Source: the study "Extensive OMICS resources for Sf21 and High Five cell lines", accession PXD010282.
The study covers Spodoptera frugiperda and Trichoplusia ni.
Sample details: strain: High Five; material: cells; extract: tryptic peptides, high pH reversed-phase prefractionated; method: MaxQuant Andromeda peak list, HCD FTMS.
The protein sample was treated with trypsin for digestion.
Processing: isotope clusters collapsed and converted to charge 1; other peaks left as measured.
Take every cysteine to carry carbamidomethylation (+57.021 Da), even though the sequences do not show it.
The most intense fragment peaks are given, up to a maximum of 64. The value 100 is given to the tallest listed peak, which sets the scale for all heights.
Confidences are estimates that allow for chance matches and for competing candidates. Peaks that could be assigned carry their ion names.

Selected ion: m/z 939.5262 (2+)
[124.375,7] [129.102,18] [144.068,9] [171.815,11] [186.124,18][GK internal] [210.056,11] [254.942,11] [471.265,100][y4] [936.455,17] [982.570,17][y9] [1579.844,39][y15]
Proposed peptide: IGKPSENGILAVIDPQAR
Reliability: low
Next best: nothing close